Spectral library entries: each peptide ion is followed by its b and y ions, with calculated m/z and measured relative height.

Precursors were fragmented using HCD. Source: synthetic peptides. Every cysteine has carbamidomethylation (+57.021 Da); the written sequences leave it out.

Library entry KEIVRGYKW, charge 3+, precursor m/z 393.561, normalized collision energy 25
205.097 (28%) = y1
258.145 (1%) = b2
313.703 (1%) = b5^2
333.192 (4%) = y2
342.214 (1%) = b6^2
355.193 (2%) = y5^2
371.229 (1%) = b3
404.727 (6%) = y6^2
423.745 (4%) = b7^2
461.269 (34%) = y7^2
487.793 (19%) = b8^2
525.790 (100%) = y8^2
553.277 (2%) = y4
709.378 (1%) = y5
808.446 (4%) = y6
846.483 (32%) = b7

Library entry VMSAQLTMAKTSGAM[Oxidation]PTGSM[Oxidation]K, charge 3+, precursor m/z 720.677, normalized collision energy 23
231.116 (16%) = b2
318.148 (6%) = b3
517.244 (4%) = b5
614.289 (6%) = y12^2
630.328 (7%) = b6
636.302 (20%) = y6
649.808 (10%) = y13^2
715.328 (15%) = y14^2
765.852 (38%) = y15^2
822.394 (26%) = y16^2
886.423 (23%) = y17^2
921.942 (16%) = y18^2
933.453 (18%) = b9
965.458 (100%) = y19^2
1007.459 (3%) = b20^2
1030.978 (21%) = y20^2
1099.476 (4%) = y11

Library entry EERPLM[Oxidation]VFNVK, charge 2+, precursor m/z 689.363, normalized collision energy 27
147.113 (68%) = y1
246.181 (43%) = y2
360.224 (27%) = y3
386.687 (13%) = b6^2
415.194 (33%) = b3
436.221 (18%) = b7^2
482.270 (9%) = y8^2
507.293 (24%) = y4
509.755 (16%) = b8^2
560.321 (25%) = y9^2
566.776 (48%) = b9^2
606.361 (16%) = y5
616.311 (53%) = b10^2
624.842 (100%) = y10^2
625.330 (50%) = b5
772.366 (27%) = b6
871.434 (50%) = b7
963.533 (24%) = y8
1018.503 (51%) = b8
1132.546 (79%) = b9
1231.614 (68%) = b10

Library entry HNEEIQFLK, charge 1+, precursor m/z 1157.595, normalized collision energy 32
147.113 (4%) = y1
252.109 (11%) = b2
381.152 (4%) = b3
407.265 (4%) = y3
510.194 (25%) = b4
535.324 (24%) = y4
623.278 (46%) = b5
648.408 (20%) = y5
751.337 (65%) = b6
777.451 (15%) = y6
898.405 (80%) = b7
906.493 (18%) = y7
1011.489 (100%) = b8
1020.536 (19%) = y8

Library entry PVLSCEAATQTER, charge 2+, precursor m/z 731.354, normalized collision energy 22
175.119 (30%) = y1
197.128 (100%) = b2
310.213 (65%) = b3
397.245 (30%) = b4
405.209 (14%) = y3
533.268 (23%) = y4
557.275 (21%) = b5
633.293 (45%) = y11^2
634.315 (40%) = y5
686.318 (25%) = b6
705.353 (43%) = y6
757.355 (33%) = b7
776.390 (56%) = y7
828.392 (22%) = b8
905.432 (38%) = y8
929.440 (18%) = b9
1065.463 (34%) = y9
1152.495 (73%) = y10
1265.579 (84%) = y11

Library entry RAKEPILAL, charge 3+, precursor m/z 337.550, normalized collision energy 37
132.102 (100%) = y1
203.139 (14%) = y2
228.146 (13%) = b2
243.145 (11%) = b4^2
291.672 (61%) = b5^2
348.214 (9%) = b6^2
356.240 (36%) = b3
485.283 (58%) = b4
582.336 (22%) = b5
695.420 (7%) = b6

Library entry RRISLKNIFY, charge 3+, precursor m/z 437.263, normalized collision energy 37
157.108 (3%) = b2^2
182.081 (42%) = y1
257.166 (5%) = b4^2
313.210 (13%) = b2
313.708 (5%) = b5^2
329.150 (9%) = y2
377.756 (50%) = b6^2
434.777 (100%) = b7^2
491.319 (17%) = b8^2
513.326 (3%) = b4
564.854 (7%) = b9^2
626.410 (16%) = b5
754.505 (4%) = b6
868.548 (9%) = b7

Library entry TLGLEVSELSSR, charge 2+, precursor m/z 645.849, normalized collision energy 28
175.119 (2%) = y1
215.139 (39%) = b2
262.151 (4%) = y2
272.160 (42%) = b3
339.674 (1%) = y6^2
349.183 (10%) = y3
385.245 (10%) = b4
389.209 (1%) = y7^2
453.730 (1%) = y8^2
462.267 (10%) = y4
510.272 (1%) = y9^2
514.287 (9%) = b5
538.783 (2%) = y10^2
591.310 (11%) = y5
613.356 (4%) = b6
678.342 (61%) = y6
700.388 (1%) = b7
777.410 (52%) = y7
829.430 (1%) = b8
906.453 (67%) = y8
942.514 (1%) = b9
1019.537 (11%) = y9
1029.546 (1%) = b10
1076.558 (100%) = y10
1189.642 (1%) = y11

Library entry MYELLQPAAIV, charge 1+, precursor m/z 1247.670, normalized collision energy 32
295.111 (44%) = b2
424.154 (100%) = b3
470.297 (28%) = y5
537.238 (53%) = b4
650.322 (11%) = b5
778.380 (6%) = b6
1017.507 (4%) = b9

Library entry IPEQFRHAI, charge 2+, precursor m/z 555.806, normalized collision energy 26
132.102 (1%) = y1
203.139 (1%) = y2
211.144 (3%) = b2
340.187 (2%) = b3
450.738 (4%) = y7^2
454.741 (6%) = b7^2
490.259 (13%) = b8^2
496.299 (2%) = y4
499.264 (100%) = y8^2
643.367 (3%) = y5
771.415 (7%) = b6
771.426 (7%) = y6
900.469 (9%) = y7
997.521 (9%) = y8

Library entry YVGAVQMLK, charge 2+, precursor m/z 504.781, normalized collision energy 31
147.113 (4%) = y1
260.197 (4%) = y2
263.139 (14%) = b2
320.160 (3%) = b3
391.237 (9%) = y3
519.296 (6%) = y4
618.364 (8%) = y5
689.401 (5%) = y6
746.423 (100%) = y7
845.491 (10%) = y8

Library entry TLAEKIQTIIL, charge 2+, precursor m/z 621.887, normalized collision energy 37
132.102 (34%) = y1
215.139 (100%) = b2
245.186 (73%) = y2
272.160 (6%) = b5^2
286.176 (19%) = b3
392.732 (4%) = b7^2
415.219 (20%) = b4
543.314 (29%) = b5
656.398 (50%) = b6
784.456 (51%) = b7
885.504 (74%) = b8
998.588 (14%) = b9

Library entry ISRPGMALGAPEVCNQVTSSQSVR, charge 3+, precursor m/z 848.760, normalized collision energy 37
175.119 (28%) = y1
201.123 (4%) = b2
274.187 (6%) = y2
357.224 (16%) = b3
361.219 (12%) = y3
413.734 (2%) = b8^2
442.245 (9%) = b9^2
477.763 (6%) = b10^2
489.278 (6%) = y4
511.299 (1%) = b5
526.289 (2%) = b11^2
576.310 (19%) = y5
590.811 (2%) = b12^2
642.339 (4%) = b6
663.342 (35%) = y6
713.376 (16%) = b7
720.360 (6%) = b14^2
747.354 (5%) = y13^2
764.390 (100%) = y7
826.460 (10%) = b8
863.458 (55%) = y8
883.482 (24%) = b9
954.519 (62%) = b10
991.517 (17%) = y9
1105.560 (19%) = y10
1180.614 (37%) = b12
1265.590 (25%) = y11
1279.683 (10%) = b13
1364.659 (7%) = y12
1439.713 (1%) = b14
1493.701 (2%) = y13
1553.756 (2%) = b15
1590.754 (3%) = y14